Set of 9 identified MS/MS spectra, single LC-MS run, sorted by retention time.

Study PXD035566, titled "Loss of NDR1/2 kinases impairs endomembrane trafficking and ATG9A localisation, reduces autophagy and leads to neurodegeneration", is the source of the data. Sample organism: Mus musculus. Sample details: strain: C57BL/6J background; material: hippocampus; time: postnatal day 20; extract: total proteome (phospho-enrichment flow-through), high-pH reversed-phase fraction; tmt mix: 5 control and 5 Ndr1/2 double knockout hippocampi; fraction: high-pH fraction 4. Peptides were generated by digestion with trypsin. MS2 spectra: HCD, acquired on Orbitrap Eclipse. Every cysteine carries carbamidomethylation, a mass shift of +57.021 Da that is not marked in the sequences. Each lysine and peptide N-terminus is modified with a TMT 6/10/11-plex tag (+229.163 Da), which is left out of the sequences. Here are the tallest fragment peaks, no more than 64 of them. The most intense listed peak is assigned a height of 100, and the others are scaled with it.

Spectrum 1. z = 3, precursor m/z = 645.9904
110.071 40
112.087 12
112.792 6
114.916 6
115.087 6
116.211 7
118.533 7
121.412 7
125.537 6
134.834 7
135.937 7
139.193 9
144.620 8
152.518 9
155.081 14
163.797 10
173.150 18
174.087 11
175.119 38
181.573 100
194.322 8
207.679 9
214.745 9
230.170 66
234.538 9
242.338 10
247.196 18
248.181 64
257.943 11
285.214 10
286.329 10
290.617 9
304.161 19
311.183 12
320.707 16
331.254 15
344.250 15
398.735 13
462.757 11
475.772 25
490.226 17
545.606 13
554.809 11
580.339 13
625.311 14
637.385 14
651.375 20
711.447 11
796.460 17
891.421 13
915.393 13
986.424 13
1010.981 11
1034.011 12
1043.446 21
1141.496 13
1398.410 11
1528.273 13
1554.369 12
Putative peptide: RGPGAAGPGASGSGHGEER
Conf.: highly likely, 90%
Next best: -
PTMs: only the fixed ones
Elemental formula: C75[13C]4H127N28[15N]O28
Ions assigned:
110.071 40 imm. H
112.087 12 imm. R-NH3
112.792 6 n/a
114.916 6 n/a
115.087 6 n/a
116.211 7 n/a
118.533 7 n/a
121.412 7 n/a
125.537 6 n/a
134.834 7 n/a
135.937 7 n/a
139.193 9 n/a
144.620 8 n/a
152.518 9 n/a
155.081 14 n/a
163.797 10 n/a
173.150 18 n/a
174.087 11 n/a
175.119 38 y1+
181.573 100 n/a
194.322 8 n/a
207.679 9 n/a
214.745 9 n/a
230.170 66 whole tag
234.538 9 n/a
242.338 10 n/a
247.196 18 n/a
248.181 64 n/a
257.943 11 n/a
285.214 10 n/a
286.329 10 n/a
290.617 9 n/a
304.161 19 y2+
311.183 12 n/a
320.707 16 n/a
331.254 15 n/a
344.250 15 n/a
398.735 13 b7++
462.757 11 n/a
475.772 25 b9++
490.226 17 y4+
545.606 13 n/a
554.809 11 b11++
580.339 13 b4-NH3+
625.311 14 n/a
637.385 14 n/a
651.375 20 b5-NH3+
711.447 11 n/a
796.460 17 b7+
891.421 13 n/a
915.393 13 y9+
986.424 13 y10+
1010.981 11 n/a
1034.011 12 n/a
1043.446 21 y11+
1141.496 13 n/a
1398.410 11 n/a
1528.273 13 n/a
1554.369 12 n/a

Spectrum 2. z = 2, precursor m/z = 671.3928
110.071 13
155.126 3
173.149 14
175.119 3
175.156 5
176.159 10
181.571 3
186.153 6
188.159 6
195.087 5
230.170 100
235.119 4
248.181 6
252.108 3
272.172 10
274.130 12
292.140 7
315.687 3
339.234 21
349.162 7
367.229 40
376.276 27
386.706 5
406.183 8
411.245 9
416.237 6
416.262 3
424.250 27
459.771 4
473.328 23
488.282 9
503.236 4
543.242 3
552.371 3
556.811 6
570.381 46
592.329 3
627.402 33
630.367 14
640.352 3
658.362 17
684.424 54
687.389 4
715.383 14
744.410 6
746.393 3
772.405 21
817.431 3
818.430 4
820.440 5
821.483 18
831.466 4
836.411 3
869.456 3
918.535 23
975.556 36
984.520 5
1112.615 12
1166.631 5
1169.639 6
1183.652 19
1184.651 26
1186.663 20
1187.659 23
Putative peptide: HGPHGGPPK
Conf.: almost certain, 99%
Next best: -
PTMs: only the fixed ones
Elemental formula: C55[13C]8H98N16[15N]2O14
Ions assigned:
110.071 13 imm. H
155.126 3 n/a
173.149 14 n/a
175.119 3 n/a
175.156 5 n/a
176.159 10 n/a
181.571 3 n/a
186.153 6 n/a
188.159 6 n/a
195.087 5 internal-HG
230.170 100 whole tag
235.119 4 internal-PH
248.181 6 n/a
252.108 3 internal-HGG
272.172 10 n/a
274.130 12 n/a
292.140 7 internal-GPH
315.687 3 n/a
339.234 21 a1+
349.162 7 internal-GPHG
367.229 40 b1+
376.276 27 y1+
386.706 5 b6++
406.183 8 n/a
411.245 9 y6++
416.237 6 n/a
416.262 3 n/a
424.250 27 b2+
459.771 4 y7++
473.328 23 y2+
488.282 9 y8++
503.236 4 n/a
543.242 3 n/a
552.371 3 y3-H2O+
556.811 6 n/a
570.381 46 y3+
592.329 3 n/a
627.402 33 y4+
630.367 14 a4+
640.352 3 b4-H2O+
658.362 17 b4+
684.424 54 y5+
687.389 4 a5+
715.383 14 b5+
744.410 6 a6+
746.393 3 n/a
772.405 21 b6+
817.431 3 n/a
818.430 4 n/a
820.440 5 n/a
821.483 18 y6+
831.466 4 n/a
836.411 3 n/a
869.456 3 b7+
918.535 23 y7+
975.556 36 y8+
984.520 5 n/a
1112.615 12 n/a
1166.631 5 n/a
1169.639 6 n/a
1183.652 19 n/a
1184.651 26 n/a
1186.663 20 n/a
1187.659 23 n/a

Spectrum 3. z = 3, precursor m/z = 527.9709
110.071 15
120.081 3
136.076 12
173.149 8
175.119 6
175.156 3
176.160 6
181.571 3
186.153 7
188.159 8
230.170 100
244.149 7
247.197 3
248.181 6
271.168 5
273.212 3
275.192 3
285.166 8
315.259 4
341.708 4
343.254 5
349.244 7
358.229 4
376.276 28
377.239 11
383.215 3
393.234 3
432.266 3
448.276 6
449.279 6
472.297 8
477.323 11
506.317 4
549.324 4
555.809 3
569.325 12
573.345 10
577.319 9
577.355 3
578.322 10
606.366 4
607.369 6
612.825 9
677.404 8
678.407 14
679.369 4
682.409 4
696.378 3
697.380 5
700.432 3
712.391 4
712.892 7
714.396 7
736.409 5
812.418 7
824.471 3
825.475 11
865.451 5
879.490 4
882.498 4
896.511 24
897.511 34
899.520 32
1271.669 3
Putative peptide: LETYENARK
Conf.: highly likely, 90%
Next best: -
PTMs: only the fixed ones
Elemental formula: C64[13C]8H118N16[15N]2O21
Ions assigned:
110.071 15 n/a
120.081 3 n/a
136.076 12 imm. Y
173.149 8 n/a
175.119 6 n/a
175.156 3 n/a
176.160 6 n/a
181.571 3 n/a
186.153 7 n/a
188.159 8 n/a
230.170 100 whole tag
244.149 7 n/a
247.197 3 n/a
248.181 6 n/a
271.168 5 n/a
273.212 3 n/a
275.192 3 n/a
285.166 8 n/a
315.259 4 a1+
341.708 4 n/a
343.254 5 b1+
349.244 7 n/a
358.229 4 n/a
376.276 28 y1+
377.239 11 n/a
383.215 3 n/a
393.234 3 n/a
432.266 3 n/a
448.276 6 n/a
449.279 6 n/a
472.297 8 b2+
477.323 11 n/a
506.317 4 n/a
549.324 4 n/a
555.809 3 y7++
569.325 12 n/a
573.345 10 b3+
577.319 9 n/a
577.355 3 n/a
578.322 10 n/a
606.366 4 n/a
607.369 6 n/a
612.825 9 n/a
677.404 8 n/a
678.407 14 n/a
679.369 4 n/a
682.409 4 n/a
696.378 3 n/a
697.380 5 n/a
700.432 3 y4-NH3+
712.391 4 n/a
712.892 7 n/a
714.396 7 n/a
736.409 5 b4+
812.418 7 n/a
824.471 3 n/a
825.475 11 n/a
865.451 5 b5+
879.490 4 n/a
882.498 4 n/a
896.511 24 n/a
897.511 34 n/a
899.520 32 n/a
1271.669 3 n/a

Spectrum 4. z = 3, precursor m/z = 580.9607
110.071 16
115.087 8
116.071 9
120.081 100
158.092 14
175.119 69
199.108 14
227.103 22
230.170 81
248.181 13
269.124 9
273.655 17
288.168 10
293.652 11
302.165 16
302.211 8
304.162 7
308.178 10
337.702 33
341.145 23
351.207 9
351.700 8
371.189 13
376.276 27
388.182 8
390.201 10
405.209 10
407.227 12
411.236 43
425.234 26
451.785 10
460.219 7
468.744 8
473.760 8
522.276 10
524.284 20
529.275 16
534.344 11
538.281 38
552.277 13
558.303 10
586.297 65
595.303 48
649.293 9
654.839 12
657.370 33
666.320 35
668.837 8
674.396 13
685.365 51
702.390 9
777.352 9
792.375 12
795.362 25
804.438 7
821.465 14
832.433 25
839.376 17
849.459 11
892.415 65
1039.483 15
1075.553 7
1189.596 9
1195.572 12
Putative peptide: CRGVFPENFTER
Conf.: almost certain, 99%
Next best: -
PTMs: only the fixed ones
Elemental formula: C73[13C]4H118N21[15N]O22S
Ions assigned:
110.071 16 n/a
115.087 8 n/a
116.071 9 n/a
120.081 100 imm. F
158.092 14 y1-NH3+
175.119 69 y1+
199.108 14 internal-PE-CO
227.103 22 internal-PE
230.170 81 whole tag
248.181 13 n/a
269.124 9 n/a
273.655 17 b2++
288.168 10 n/a
293.652 11 b3-NH3++
302.165 16 b3++
302.211 8 n/a
304.162 7 y2+
308.178 10 n/a
337.702 33 n/a
341.145 23 internal-PEN
351.207 9 n/a
351.700 8 b4++
371.189 13 n/a
376.276 27 n/a
388.182 8 y3-NH3+
390.201 10 b1+
405.209 10 y3+
407.227 12 n/a
411.236 43 n/a
425.234 26 b5++
451.785 10 n/a
460.219 7 n/a
468.744 8 n/a
473.760 8 b6++
522.276 10 n/a
524.284 20 n/a
529.275 16 b2-NH3+
534.344 11 n/a
538.281 38 b7++
552.277 13 y4+
558.303 10 n/a
586.297 65 b3-NH3+
595.303 48 b8++
649.293 9 y5-NH3+
654.839 12 n/a
657.370 33 n/a
666.320 35 y5+
668.837 8 b9++
674.396 13 a4+
685.365 51 b4-NH3+
702.390 9 b4+
777.352 9 y6-H2O+
792.375 12 n/a
795.362 25 y6+
804.438 7 n/a
821.465 14 a5+
832.433 25 b5-NH3+
839.376 17 n/a
849.459 11 b5+
892.415 65 y7+
1039.483 15 y8+
1075.553 7 b7+
1189.596 9 b8+
1195.572 12 y10+

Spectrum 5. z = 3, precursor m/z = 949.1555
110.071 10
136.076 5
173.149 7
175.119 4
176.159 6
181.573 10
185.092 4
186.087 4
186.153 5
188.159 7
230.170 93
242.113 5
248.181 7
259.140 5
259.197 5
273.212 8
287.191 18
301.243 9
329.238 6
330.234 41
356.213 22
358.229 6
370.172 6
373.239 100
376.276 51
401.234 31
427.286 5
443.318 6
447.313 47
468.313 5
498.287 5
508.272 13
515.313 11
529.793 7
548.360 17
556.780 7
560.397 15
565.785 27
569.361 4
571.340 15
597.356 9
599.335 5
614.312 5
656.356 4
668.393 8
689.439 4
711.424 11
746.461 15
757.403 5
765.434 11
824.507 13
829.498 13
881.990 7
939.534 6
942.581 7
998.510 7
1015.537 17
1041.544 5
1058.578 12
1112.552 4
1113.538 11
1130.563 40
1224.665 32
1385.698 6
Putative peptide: VREATNDDPWGPSGQLM[Oxidation]GEIAK
Conf.: highly likely, 90%
Next best: -
PTMs: oxidation on M17
Elemental formula: C117[13C]8H199N31[15N]2O40S
Ions assigned:
110.071 10 n/a
136.076 5 n/a
173.149 7 n/a
175.119 4 n/a
176.159 6 n/a
181.573 10 n/a
185.092 4 n/a
186.087 4 n/a
186.153 5 n/a
188.159 7 n/a
230.170 93 whole tag
242.113 5 internal-GPS
248.181 7 n/a
259.140 5 n/a
259.197 5 n/a
273.212 8 n/a
287.191 18 n/a
301.243 9 a1+
329.238 6 b1+
330.234 41 n/a
356.213 22 n/a
358.229 6 n/a
370.172 6 internal-PSGQ
373.239 100 n/a
376.276 51 y1+
401.234 31 n/a
427.286 5 n/a
443.318 6 n/a
447.313 47 y2+
468.313 5 b2-NH3+
498.287 5 n/a
508.272 13 b7++
515.313 11 n/a
529.793 7 n/a
548.360 17 n/a
556.780 7 b8-H2O++
560.397 15 y3+
565.785 27 b8++
569.361 4 n/a
571.340 15 n/a
597.356 9 b3-NH3+
599.335 5 n/a
614.312 5 b9++
656.356 4 n/a
668.393 8 b4-NH3+
689.439 4 y4+
711.424 11 n/a
746.461 15 y5+
757.403 5 n/a
765.434 11 n/a
824.507 13 n/a
829.498 13 y6-CH4SO+
881.990 7 n/a
939.534 6 n/a
942.581 7 y7-CH4SO+
998.510 7 b7-NH3+
1015.537 17 b7+
1041.544 5 n/a
1058.578 12 n/a
1112.552 4 b8-H2O+
1113.538 11 b8-NH3+
1130.563 40 b8+
1224.665 32 n/a
1385.698 6 n/a

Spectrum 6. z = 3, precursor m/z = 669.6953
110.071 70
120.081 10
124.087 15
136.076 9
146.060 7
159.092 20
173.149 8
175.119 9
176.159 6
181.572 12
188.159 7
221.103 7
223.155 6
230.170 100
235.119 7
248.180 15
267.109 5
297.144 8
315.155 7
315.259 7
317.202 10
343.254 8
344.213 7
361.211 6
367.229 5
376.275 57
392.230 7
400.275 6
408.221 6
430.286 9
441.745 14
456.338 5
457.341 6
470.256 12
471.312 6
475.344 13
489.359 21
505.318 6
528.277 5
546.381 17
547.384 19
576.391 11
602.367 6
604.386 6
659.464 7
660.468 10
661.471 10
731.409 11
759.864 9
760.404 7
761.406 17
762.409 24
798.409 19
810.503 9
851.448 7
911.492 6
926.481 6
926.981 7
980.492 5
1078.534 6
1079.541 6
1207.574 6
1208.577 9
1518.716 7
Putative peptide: NWREIVESCDLK
Conf.: almost certain, 99%
Next best: -
PTMs: only the fixed ones
Elemental formula: C82[13C]8H145N21[15N]2O26S
Ions assigned:
110.071 70 n/a
120.081 10 n/a
124.087 15 n/a
136.076 9 n/a
146.060 7 n/a
159.092 20 imm. W
173.149 8 n/a
175.119 9 n/a
176.159 6 n/a
181.572 12 n/a
188.159 7 n/a
221.103 7 n/a
223.155 6 n/a
230.170 100 whole tag
235.119 7 n/a
248.180 15 n/a
267.109 5 n/a
297.144 8 n/a
315.155 7 n/a
315.259 7 n/a
317.202 10 n/a
343.254 8 n/a
344.213 7 b1+
361.211 6 n/a
367.229 5 n/a
376.275 57 y1+
392.230 7 n/a
400.275 6 n/a
408.221 6 b4++
430.286 9 n/a
441.745 14 n/a
456.338 5 n/a
457.341 6 n/a
470.256 12 n/a
471.312 6 n/a
475.344 13 n/a
489.359 21 y2+
505.318 6 n/a
528.277 5 n/a
546.381 17 n/a
547.384 19 n/a
576.391 11 n/a
602.367 6 n/a
604.386 6 y3+
659.464 7 n/a
660.468 10 n/a
661.471 10 n/a
731.409 11 n/a
759.864 9 b10++
760.404 7 n/a
761.406 17 n/a
762.409 24 n/a
798.409 19 b4-NH3+
810.503 9 n/a
851.448 7 y5+
911.492 6 b5-NH3+
926.481 6 n/a
926.981 7 n/a
980.492 5 y6+
1078.534 6 n/a
1079.541 6 n/a
1207.574 6 n/a
1208.577 9 n/a
1518.716 7 b10+

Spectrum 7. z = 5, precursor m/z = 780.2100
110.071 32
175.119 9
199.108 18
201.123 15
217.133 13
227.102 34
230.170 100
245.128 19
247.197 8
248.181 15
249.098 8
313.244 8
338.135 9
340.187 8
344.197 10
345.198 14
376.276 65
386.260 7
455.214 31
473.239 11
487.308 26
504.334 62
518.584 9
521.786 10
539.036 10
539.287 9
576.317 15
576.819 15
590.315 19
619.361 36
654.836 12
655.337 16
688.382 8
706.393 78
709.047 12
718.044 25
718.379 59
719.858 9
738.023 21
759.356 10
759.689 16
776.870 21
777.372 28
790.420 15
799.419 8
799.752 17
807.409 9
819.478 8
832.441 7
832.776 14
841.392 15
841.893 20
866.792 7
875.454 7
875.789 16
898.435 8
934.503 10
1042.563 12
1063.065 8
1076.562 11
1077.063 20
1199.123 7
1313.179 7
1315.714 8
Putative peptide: DRWINAGHEEDELKPFVEPELDISDQK
Conf.: almost certain, 99%
Next best: -
PTMs: only the fixed ones
Elemental formula: C165[13C]12H273N40[15N]3O55
Ions assigned:
110.071 32 imm. H
175.119 9 n/a
199.108 18 internal-EP-CO
201.123 15 internal-IS
217.133 13 internal-PF-CO
227.102 34 internal-EP
230.170 100 whole tag
245.128 19 internal-PF
247.197 8 n/a
248.181 15 n/a
249.098 8 n/a
313.244 8 n/a
338.135 9 n/a
340.187 8 internal-PEL
344.197 10 b3++
345.198 14 b1+
376.276 65 y1+
386.260 7 n/a
455.214 31 internal-VEPE
473.239 11 internal-PFVE
487.308 26 y2-NH3+
504.334 62 y2+
518.584 9 n/a
521.786 10 b7++
539.036 10 n/a
539.287 9 n/a
576.317 15 n/a
576.819 15 n/a
590.315 19 b8++
619.361 36 y3+
654.836 12 b9++
655.337 16 b9++ isotope
688.382 8 y4-H2O+
706.393 78 y4+
709.047 12 n/a
718.044 25 b14+++
718.379 59 b14+++ isotope
719.858 9 n/a
738.023 21 n/a
759.356 10 n/a
759.689 16 n/a
776.870 21 b11++
777.372 28 b11++ isotope
790.420 15 n/a
799.419 8 b16+++
799.752 17 b16+++ isotope
807.409 9 n/a
819.478 8 y5+
832.441 7 b17+++
832.776 14 b17+++ isotope
841.392 15 b12++
841.893 20 b12++ isotope
866.792 7 n/a
875.454 7 b18+++
875.789 16 b18+++ isotope
898.435 8 n/a
934.503 10 y6+
1042.563 12 b7+
1063.065 8 n/a
1076.562 11 b14++
1077.063 20 b14++ isotope
1199.123 7 n/a
1313.179 7 n/a
1315.714 8 n/a

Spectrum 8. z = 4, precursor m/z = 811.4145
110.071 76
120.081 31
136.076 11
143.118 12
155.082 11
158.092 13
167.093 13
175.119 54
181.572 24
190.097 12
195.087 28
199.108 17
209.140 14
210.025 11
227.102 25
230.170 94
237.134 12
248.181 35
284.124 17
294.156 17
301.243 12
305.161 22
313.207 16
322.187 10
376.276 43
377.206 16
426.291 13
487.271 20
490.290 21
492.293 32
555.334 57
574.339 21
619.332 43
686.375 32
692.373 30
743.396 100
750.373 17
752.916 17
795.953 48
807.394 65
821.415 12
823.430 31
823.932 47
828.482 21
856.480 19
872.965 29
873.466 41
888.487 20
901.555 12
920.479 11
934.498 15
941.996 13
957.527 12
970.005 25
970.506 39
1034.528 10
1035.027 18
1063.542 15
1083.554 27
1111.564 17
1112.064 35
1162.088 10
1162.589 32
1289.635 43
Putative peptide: M[Oxidation]LEMGITGPEGHVLSRPEELEAEAVFR
Conf.: almost certain, 99%
Next best: -
PTMs: oxidation on M1
Elemental formula: C138[13C]4H229N36[15N]O45S2
Ions assigned:
110.071 76 imm. H
120.081 31 imm. F
136.076 11 n/a
143.118 12 n/a
155.082 11 n/a
158.092 13 y1-NH3+
167.093 13 n/a
175.119 54 y1+
181.572 24 n/a
190.097 12 n/a
195.087 28 n/a
199.108 17 n/a
209.140 14 n/a
210.025 11 n/a
227.102 25 n/a
230.170 94 whole tag
237.134 12 n/a
248.181 35 n/a
284.124 17 internal-GPE
294.156 17 internal-GHV
301.243 12 n/a
305.161 22 y2-NH3+
313.207 16 n/a
322.187 10 y2+
376.276 43 n/a
377.206 16 b1+
426.291 13 b2-CH4SO+
487.271 20 n/a
490.290 21 b2+
492.293 32 y4+
555.334 57 b3-CH4SO+
574.339 21 n/a
619.332 43 b3+
686.375 32 b4-CH4SO+
692.373 30 y6+
743.396 100 b5-CH4SO+
750.373 17 b4+
752.916 17 n/a
795.953 48 n/a
807.394 65 b5+
821.415 12 y7+
823.430 31 y14++
823.932 47 y14++ isotope
828.482 21 n/a
856.480 19 b6-CH4SO+
872.965 29 y15++
873.466 41 y15++ isotope
888.487 20 n/a
901.555 12 n/a
920.479 11 b6+
934.498 15 y8+
941.996 13 n/a
957.527 12 b7-CH4SO+
970.005 25 y17++
970.506 39 y17++ isotope
1034.528 10 y18++
1035.027 18 y18++ isotope
1063.542 15 y9+
1083.554 27 n/a
1111.564 17 y20++
1112.064 35 y20++ isotope
1162.088 10 y21++
1162.589 32 n/a
1289.635 43 y11+

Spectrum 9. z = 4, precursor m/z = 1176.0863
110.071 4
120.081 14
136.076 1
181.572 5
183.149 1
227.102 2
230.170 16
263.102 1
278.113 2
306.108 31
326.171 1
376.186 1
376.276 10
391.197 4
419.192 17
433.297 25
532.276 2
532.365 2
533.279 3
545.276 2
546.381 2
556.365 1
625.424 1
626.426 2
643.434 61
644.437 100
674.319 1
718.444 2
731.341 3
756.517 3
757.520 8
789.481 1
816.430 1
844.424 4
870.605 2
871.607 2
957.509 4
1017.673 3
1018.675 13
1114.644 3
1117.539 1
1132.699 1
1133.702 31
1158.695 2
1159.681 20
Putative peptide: AEDEGIICVEGMAGGAVHIDYNCVPSVIYTHPEVAWVGK
Conf.: highly likely, 90%
Next best: -
PTMs: only the fixed ones
Elemental formula: C203[13C]8H324N50[15N]2O63S3
Ions assigned:
110.071 4 imm. H
120.081 14 n/a
136.076 1 imm. Y
181.572 5 n/a
183.149 1 n/a
227.102 2 n/a
230.170 16 whole tag
263.102 1 n/a
278.113 2 n/a
306.108 31 n/a
326.171 1 n/a
376.186 1 n/a
376.276 10 y1+
391.197 4 n/a
419.192 17 n/a
433.297 25 y2+
532.276 2 n/a
532.365 2 y3+
533.279 3 n/a
545.276 2 b3+
546.381 2 n/a
556.365 1 n/a
625.424 1 n/a
626.426 2 n/a
643.434 61 n/a
644.437 100 n/a
674.319 1 b4+
718.444 2 y4+
731.341 3 b5+
756.517 3 n/a
757.520 8 n/a
789.481 1 y5+
816.430 1 a6+
844.424 4 b6+
870.605 2 n/a
871.607 2 n/a
957.509 4 b7+
1017.673 3 n/a
1018.675 13 n/a
1114.644 3 y8+
1117.539 1 b8+
1132.699 1 n/a
1133.702 31 n/a
1158.695 2 n/a
1159.681 20 n/a